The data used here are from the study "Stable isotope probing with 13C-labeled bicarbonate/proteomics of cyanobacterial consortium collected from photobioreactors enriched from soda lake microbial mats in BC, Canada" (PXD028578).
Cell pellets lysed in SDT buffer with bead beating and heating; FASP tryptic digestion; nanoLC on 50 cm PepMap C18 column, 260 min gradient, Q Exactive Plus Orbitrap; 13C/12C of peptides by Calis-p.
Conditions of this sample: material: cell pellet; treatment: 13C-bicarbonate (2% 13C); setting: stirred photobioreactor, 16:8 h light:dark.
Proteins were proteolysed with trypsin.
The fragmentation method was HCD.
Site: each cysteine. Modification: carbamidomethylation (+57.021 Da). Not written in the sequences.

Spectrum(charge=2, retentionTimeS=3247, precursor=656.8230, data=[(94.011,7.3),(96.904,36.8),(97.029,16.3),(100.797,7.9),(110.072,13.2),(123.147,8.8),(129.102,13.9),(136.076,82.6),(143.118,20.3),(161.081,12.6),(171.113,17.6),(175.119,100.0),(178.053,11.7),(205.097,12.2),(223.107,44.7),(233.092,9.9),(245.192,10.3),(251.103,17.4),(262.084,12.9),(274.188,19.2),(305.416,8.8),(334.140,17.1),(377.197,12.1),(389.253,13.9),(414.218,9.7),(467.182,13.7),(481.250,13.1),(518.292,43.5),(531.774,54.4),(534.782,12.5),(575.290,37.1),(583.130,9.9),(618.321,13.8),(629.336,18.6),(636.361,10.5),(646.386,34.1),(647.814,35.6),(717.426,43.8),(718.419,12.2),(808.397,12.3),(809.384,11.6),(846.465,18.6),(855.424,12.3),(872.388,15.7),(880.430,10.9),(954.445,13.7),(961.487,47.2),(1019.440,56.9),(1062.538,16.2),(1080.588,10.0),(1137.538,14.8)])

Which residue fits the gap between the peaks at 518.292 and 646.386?
Gap: 128.094 | Match: lysine (K) | Residue mass: 128.095

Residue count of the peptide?
Number of residues: 11.

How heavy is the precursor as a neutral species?
M = (m/z − 1.00728) × 2 = 1311.631 Da.

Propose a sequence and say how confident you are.
YSTDEAKETLR
Certainty: almost certain

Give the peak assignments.
175.12 (y1+) | 136.08 (imm Y) | 531.77 (y9++) | 961.49 (y8+) | 223.11 (a2+) | 717.43 (y6+) | 518.29 (y4+) | 575.29 (y10++) | 647.81 (precursor-H2O++) | 646.39 (y5+) | 846.47 (y7+) | 251.10 (b2+) | 334.14 (b3-H2O+) | 1062.54 (y9+) | 389.25 (y3+) | 467.18 (b4+) | 481.25 (y8++) | 233.09 (b2-H2O+)

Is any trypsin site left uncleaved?
1 skipped, after K7.